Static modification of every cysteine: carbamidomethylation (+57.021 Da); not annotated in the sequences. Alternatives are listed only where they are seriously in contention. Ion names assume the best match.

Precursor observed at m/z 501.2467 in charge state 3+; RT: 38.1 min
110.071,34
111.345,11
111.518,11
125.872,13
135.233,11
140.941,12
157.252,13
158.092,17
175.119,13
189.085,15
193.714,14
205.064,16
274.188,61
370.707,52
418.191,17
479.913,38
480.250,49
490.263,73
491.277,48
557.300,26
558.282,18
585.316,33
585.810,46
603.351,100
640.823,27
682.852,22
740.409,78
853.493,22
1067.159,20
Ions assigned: imm H at 110.07, y_1-NH3 at 158.09, y_1 at 175.12, b_2 at 205.06, y_2 at 274.19, y_6++ at 370.71, precursor-CH4SO+++ at 479.91, precursor-CH4SO+++ iso1 at 480.25, y_4 at 490.26, y_9++ at 491.28, y_11++ at 585.32, y_5 at 603.35, y_12-NH3++ at 640.82, y_6 at 740.41, y_7 at 853.49
ID: M(ox)GQGMGAIHLSEVR [98%]
PTMs: oxidation on M1 | Precursor error: +0.4 ppm | Explained intensity: 73% | Cleavages seen: 9 of 13

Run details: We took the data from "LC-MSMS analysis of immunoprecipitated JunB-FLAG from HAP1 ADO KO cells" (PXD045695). organism=Homo sapiens. The sample: strain: HAP1; material: cells; genotype: ADO knockout, transfected with JUNB-FLAG plasmid; health: chronic myelogenous leukemia derived cell line; treatment: non-targeting control siRNA; dose: 25 nM siRNA; medium: IMDM; extract: JUNB-FLAG immunoprecipitation (Flag-Trap), Arg-C digest. Run on Orbitrap Eclipse, fragmented with HCD.